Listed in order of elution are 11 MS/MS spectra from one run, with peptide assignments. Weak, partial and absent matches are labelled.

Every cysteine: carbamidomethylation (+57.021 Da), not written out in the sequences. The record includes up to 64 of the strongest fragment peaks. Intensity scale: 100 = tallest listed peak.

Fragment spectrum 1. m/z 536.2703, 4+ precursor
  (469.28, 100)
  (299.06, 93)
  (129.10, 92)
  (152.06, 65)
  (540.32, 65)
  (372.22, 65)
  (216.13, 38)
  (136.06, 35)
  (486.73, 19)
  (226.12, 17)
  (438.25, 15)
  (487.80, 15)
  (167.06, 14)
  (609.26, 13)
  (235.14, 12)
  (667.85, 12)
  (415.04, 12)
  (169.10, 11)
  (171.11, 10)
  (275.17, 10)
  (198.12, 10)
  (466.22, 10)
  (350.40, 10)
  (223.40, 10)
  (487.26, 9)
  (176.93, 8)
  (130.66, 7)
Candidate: SKPS[Phospho]PQKDQALGDGIAPPQK 0.85 or other 0.15
Matched intensity: 57%; Residues the ladder does not order: S1-K2, P3-I15, Q19-K20
Identified fragments:
y1-H2O: 129.10
internal AP: 169.10
internal LG: 171.11
b2-H2O: 198.12
b2: 216.13
internal PQ: 226.12
y4++: 235.14
y2: 275.17
y3: 372.22
y4: 469.28
y5: 540.32
b13-H3PO4++: 667.85

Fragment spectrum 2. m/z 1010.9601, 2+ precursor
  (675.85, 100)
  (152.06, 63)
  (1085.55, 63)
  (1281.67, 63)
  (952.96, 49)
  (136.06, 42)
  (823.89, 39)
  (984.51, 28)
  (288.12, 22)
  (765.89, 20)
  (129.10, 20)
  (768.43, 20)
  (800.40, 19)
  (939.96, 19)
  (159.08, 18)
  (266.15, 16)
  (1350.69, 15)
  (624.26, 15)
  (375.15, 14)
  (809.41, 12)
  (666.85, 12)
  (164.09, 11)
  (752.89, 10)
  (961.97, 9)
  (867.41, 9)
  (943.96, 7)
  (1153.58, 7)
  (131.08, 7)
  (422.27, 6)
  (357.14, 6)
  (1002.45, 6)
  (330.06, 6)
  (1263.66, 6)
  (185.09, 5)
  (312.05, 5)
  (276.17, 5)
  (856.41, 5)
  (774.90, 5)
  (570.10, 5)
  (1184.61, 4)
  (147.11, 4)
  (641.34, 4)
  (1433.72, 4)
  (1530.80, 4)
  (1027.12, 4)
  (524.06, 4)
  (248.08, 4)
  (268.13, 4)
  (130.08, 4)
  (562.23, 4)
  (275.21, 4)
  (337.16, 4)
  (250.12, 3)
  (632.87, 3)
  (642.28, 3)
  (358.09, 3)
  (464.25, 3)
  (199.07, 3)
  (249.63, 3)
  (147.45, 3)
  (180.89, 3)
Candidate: SAESPTS[Phospho]PVTSETGSTFKK 0.99
Matched intensity: 57%; Residues the ladder does not order: S1-A2, P5-S7, S11-E12, T13-T16
Identified fragments:
y1-H2O: 129.10
y1-NH3: 130.08
a2: 131.08
y1: 147.11
b2: 159.08
internal SP: 185.09
y2: 275.21
internal FK: 276.17
b3: 288.12
b4-H2O: 357.14
b4: 375.15
y3: 422.27
internal STFK: 464.25
internal PTS[Phospho]PV: 562.23
y12++: 641.34
b7-H3PO4: 642.28
y13-H3PO4++: 675.85
y7: 768.43
y15-H3PO4++: 774.90
y15++: 823.89
y16++: 867.41
precursor-H3PO4++: 961.97
y9: 984.51
precursor-NH3++: 1002.45
y10: 1085.55
y11: 1184.61
y12-H2O: 1263.66
y12: 1281.67
y13-H3PO4: 1350.69

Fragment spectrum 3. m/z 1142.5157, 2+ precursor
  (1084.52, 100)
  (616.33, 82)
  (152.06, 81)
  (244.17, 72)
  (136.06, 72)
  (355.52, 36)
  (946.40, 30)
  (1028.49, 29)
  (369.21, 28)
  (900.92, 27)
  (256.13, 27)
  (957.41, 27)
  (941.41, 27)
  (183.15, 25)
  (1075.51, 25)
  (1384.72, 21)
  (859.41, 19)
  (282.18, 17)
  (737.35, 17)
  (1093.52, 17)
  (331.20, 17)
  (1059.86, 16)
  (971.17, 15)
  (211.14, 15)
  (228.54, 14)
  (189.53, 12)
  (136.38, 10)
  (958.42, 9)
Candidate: LPASPSGSEDLSSVSSS[Phospho]PTSSPK 0.70 or LPASPSGSEDLSSVS[Phospho]SSPTSSPK 0.10 or LPASPSGSEDLSSVSS[Phospho]SPTSSPK 0.10
The site of the modification is ambiguous.
Identified fragments under the best match:
a2: 183.15
b2: 211.14
y2: 244.17
internal PAS: 256.13
b3: 282.18
y3: 331.20
b4: 369.21
y6: 616.33
y9-H3PO4: 859.41
b10: 941.41
y9: 957.41
y19++: 958.42
precursor-H3PO4++: 1093.52

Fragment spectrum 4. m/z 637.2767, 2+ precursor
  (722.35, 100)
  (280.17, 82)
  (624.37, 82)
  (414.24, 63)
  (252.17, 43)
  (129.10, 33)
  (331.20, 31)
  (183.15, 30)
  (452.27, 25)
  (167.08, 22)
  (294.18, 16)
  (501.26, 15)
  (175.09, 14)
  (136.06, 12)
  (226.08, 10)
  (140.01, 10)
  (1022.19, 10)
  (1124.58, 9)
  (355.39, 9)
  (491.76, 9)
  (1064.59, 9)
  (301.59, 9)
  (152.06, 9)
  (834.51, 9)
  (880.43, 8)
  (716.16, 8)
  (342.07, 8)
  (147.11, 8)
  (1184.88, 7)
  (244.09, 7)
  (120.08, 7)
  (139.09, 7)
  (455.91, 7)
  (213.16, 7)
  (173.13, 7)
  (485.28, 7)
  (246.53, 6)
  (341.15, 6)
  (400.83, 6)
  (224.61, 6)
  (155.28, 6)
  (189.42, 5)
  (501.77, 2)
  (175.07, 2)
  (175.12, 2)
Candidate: SSS[Phospho]PIPLT[Phospho]PSK 0.95
Matched intensity: 46%; Residues the ladder does not order: P4-I5, P6-T8, P9-S10
Identified fragments:
y1-H2O: 129.10
y1: 147.11
b2: 175.07
b3-H3PO4: 244.09
y3: 331.20
b4-H3PO4: 341.15
b3: 342.07
y4-H3PO4: 414.24
y9-H3PO4++: 501.26
y6-H3PO4: 624.37
y6: 722.35
y8-H3PO4: 834.51

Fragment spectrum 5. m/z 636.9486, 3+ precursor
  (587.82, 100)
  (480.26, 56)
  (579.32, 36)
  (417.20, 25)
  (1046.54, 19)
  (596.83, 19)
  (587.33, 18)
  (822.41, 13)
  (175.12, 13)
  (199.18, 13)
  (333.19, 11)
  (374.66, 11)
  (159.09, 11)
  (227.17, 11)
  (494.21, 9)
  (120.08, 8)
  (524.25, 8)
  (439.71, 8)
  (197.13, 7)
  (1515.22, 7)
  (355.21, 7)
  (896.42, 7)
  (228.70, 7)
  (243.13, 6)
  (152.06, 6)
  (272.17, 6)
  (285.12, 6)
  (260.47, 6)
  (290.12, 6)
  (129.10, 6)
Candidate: S[Phospho]PSMHEPLQNEVFASR 0.70 or SPS[Phospho]MHEPLQNEVFASR 0.20
The site of the modification is ambiguous.
Identified fragments under the best match:
F immonium: 120.08
y1: 175.12
y3: 333.19
b7-H3PO4++: 374.66
y4: 480.26
y5: 579.32
y7: 822.41
y9-NH3: 1046.54

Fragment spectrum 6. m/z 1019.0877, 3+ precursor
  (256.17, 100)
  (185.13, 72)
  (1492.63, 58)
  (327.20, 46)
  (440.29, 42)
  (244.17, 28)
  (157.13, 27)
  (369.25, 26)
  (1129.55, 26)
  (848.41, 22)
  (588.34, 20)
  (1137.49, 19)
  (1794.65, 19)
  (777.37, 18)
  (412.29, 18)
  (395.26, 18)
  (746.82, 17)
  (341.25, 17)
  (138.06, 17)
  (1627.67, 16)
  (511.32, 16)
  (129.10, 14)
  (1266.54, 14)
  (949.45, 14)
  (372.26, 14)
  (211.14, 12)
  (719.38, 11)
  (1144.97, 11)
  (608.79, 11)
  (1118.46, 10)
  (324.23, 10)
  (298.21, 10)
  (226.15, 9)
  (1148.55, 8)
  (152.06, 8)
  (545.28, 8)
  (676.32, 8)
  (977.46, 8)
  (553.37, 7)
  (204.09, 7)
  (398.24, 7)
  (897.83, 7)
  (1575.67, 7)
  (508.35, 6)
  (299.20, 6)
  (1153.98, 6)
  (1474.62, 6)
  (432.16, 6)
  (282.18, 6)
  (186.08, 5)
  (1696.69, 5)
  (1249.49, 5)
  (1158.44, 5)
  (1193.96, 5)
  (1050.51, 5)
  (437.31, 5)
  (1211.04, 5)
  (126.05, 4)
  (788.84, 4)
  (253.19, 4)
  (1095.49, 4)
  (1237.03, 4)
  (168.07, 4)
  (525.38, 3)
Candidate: LAALALAS[Phospho]SENSSST[Phospho]PEECEEMSEKPK 0.15 or LAALALASSENS[Phospho]SST[Phospho]PEECEEMSEKPK 0.15 or LAALALASSENSS[Phospho]ST[Phospho]PEECEEMSEKPK 0.10 or LAALALASS[Phospho]ENSSST[Phospho]PEECEEMSEKPK 0.10 or other 0.50
The site of the modification is ambiguous.
Identified fragments under the best match:
y1-H2O: 129.10
a2: 157.13
b2: 185.13
y2-H2O: 226.15
y2: 244.17
b3: 256.17
internal LAL: 298.21
internal AALA: 327.20
a4: 341.25
b4: 369.25
y3: 372.26
a5: 412.29
b5: 440.29
a6: 525.38
b6: 553.37
y5: 588.34
y6: 719.38
y12++: 746.82
y7: 848.41
y8: 977.46
y9: 1137.49
y10: 1266.54
y12-H2O: 1474.62
y12: 1492.63
y13-H3PO4: 1575.67

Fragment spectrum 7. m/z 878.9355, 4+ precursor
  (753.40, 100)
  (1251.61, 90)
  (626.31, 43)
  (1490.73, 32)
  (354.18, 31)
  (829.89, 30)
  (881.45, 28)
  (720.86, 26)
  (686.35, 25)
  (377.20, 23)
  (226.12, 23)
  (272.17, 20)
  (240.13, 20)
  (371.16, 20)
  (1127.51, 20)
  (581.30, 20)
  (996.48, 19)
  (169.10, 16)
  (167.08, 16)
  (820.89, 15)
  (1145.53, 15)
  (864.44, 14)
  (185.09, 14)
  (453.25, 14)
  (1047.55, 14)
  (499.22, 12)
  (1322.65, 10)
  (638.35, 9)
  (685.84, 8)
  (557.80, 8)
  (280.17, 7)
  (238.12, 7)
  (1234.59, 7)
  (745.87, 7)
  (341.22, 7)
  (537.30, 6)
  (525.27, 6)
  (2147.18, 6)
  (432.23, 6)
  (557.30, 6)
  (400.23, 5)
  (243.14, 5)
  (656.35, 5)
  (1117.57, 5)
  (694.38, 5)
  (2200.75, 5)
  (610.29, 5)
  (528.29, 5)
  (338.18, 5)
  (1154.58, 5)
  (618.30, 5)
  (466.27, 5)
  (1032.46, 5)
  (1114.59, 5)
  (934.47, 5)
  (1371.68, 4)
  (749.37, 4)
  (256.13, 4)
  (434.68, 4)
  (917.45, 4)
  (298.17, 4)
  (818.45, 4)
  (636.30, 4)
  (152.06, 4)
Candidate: QTPT[Phospho]PPTTQLPQQVQPSLPAAPSADQPQQQPR 0.35 or QT[Phospho]PTPPTTQLPQQVQPSLPAAPSADQPQQQPR 0.30 or QTPTPPTT[Phospho]QLPQQVQPSLPAAPSADQPQQQPR 0.10 or QTPTPPT[Phospho]TQLPQQVQPSLPAAPSADQPQQQPR 0.10
The site of the modification is ambiguous.
Identified fragments under the best match:
internal PS-H2O: 167.08
internal PA: 169.10
internal PS: 185.09
internal PQ: 226.12
internal APS-H2O: 238.12
internal PAA: 240.13
internal APS: 256.13
y2: 272.17
internal PSL-H2O: 280.17
internal PSL: 298.17
internal PQQ: 354.18
internal PSAD: 371.16
y6++: 377.20
y3: 400.23
internal PQQV: 453.25
internal PSADQ: 499.22
internal PPTTQ: 525.27
y4: 528.29
internal PSLPAA: 537.30
internal PQQVQ: 581.30
y11++: 626.31
internal PPTTQL: 638.35
y5: 656.35
y14++: 745.87
y6: 753.40
y7-NH3: 864.44
y7: 881.45
b9-H3PO4: 934.47
y8: 996.48
b10-H3PO4: 1047.55
b10-H2O: 1127.51
b10: 1145.53
y11-NH3: 1234.59
y11: 1251.61
y12: 1322.65
y14: 1490.73

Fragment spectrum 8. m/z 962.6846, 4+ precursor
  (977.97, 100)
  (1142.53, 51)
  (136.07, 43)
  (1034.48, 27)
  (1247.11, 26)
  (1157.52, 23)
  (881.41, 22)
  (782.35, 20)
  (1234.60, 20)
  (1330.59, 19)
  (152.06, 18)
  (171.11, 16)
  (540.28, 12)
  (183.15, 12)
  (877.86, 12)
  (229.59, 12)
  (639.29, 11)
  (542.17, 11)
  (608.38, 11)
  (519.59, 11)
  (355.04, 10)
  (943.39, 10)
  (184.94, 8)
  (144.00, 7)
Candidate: AVLTS[Phospho]QKSS[Phospho]EYPISQNPEGLSADKFEVSADSSTSK 0.05 or AVLTS[Phospho]QKS[Phospho]SEYPISQNPEGLSADKFEVSADSSTSK 0.05 or AVLTSQKS[Phospho]S[Phospho]EYPISQNPEGLSADKFEVSADSSTSK 0.05 or AVLTS[Phospho]QKSSEY[Phospho]PISQNPEGLSADKFEVSADSSTSK 0.05 or other 0.80
The site of the modification is ambiguous.
Identified fragments under the best match:
Y immonium: 136.07
b2: 171.11
y8: 782.35
y9: 881.41
y19++: 977.97
y22++: 1142.53
y11: 1157.52

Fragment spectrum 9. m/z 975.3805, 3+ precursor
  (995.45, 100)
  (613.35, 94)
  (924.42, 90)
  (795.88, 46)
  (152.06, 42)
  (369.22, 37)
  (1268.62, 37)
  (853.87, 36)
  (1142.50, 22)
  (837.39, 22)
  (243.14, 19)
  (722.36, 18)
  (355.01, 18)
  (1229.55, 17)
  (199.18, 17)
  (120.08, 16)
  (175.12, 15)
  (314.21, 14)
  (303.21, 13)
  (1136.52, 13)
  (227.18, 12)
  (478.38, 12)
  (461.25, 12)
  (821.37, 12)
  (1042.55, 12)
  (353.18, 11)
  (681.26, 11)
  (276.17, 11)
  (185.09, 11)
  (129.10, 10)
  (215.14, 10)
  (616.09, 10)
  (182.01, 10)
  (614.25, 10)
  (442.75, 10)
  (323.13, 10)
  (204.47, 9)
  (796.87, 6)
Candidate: LISMETSSSSDDS[Phospho]CDSFASDNFANTR 0.15 or LISMETS[Phospho]SSSDDSCDSFASDNFANTR 0.15 or LISMETSS[Phospho]SSDDSCDSFASDNFANTR 0.15 or LISMETSSS[Phospho]SDDSCDSFASDNFANTR 0.15 or other 0.40
The site of the modification is ambiguous.
Identified fragments under the best match:
F immonium: 120.08
y1: 175.12
a2: 199.18
b2: 227.18
y2: 276.17
b3: 314.21
y4: 461.25
y6: 722.36
y7: 837.39
y8: 924.42
y9: 995.45
y11: 1229.55

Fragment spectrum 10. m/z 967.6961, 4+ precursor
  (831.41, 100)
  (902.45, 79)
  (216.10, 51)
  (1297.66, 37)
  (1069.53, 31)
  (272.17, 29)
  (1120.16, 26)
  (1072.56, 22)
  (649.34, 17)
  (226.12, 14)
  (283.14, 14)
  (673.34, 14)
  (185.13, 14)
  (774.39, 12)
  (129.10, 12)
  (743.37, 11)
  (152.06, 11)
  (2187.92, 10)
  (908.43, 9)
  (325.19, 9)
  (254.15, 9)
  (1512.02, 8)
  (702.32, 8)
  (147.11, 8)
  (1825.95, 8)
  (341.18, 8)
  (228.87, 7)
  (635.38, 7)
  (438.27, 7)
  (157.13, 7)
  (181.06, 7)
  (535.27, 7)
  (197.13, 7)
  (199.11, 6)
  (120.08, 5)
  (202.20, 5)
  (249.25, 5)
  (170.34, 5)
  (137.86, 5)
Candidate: ALASIYS[Phospho]PDHSSNNFSSSPSTPVGSPQGLAGTSQWPR 0.20 or ALASIYSPDHSSNNFSSS[Phospho]PSTPVGSPQGLAGTSQWPR 0.20 or ALASIYSPDHSSNNFSSSPST[Phospho]PVGSPQGLAGTSQWPR 0.10 or ALAS[Phospho]IYSPDHSSNNFSSSPSTPVGSPQGLAGTSQWPR 0.05 or other 0.45
The site of the modification is ambiguous.
Identified fragments under the best match:
F immonium: 120.08
a2: 157.13
b2: 185.13
internal PV: 197.13
internal TP: 199.11
internal SQ: 216.10
internal PQ: 226.12
internal PVG: 254.15
y2: 272.17
internal PQG: 283.14
b4-H2O: 325.19
internal PVGS: 341.18
b5-H2O: 438.27
y12++: 649.34
y5: 673.34
y6: 774.39
y7: 831.41
y8: 902.45
y10: 1072.56
y12: 1297.66

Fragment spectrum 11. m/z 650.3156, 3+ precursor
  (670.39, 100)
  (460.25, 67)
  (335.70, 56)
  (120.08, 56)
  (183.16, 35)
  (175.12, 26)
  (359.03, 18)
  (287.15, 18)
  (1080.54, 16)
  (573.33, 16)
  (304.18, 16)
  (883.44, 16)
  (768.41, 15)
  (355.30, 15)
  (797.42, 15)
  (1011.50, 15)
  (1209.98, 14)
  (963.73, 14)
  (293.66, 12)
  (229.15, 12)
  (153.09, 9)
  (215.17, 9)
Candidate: FRPFTFSQST[Phospho]PIGLDR 0.55 or FRPFTFSQS[Phospho]TPIGLDR 0.35
The site of the modification is ambiguous.
Identified fragments under the best match:
F immonium: 120.08
y1: 175.12
b2-NH3: 287.15
b2: 304.18
y6++: 335.70
y4: 460.25
y5: 573.33
y6: 670.39
b7: 883.44
b8: 1011.50

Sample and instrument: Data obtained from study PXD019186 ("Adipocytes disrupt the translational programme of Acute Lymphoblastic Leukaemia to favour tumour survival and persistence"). The specimen is from Homo sapiens. Experimental condition: strain: Nalm-6; material: leukaemia cells isolated from co-culture; health: acute lymphoblastic leukaemia; medium: RPMI 1640 with 10% FBS; extract: phosphopeptides (TiO2 enrichment). Proteolysis: trypsin. The mass spectrometer used for acquisition was Q Exactive.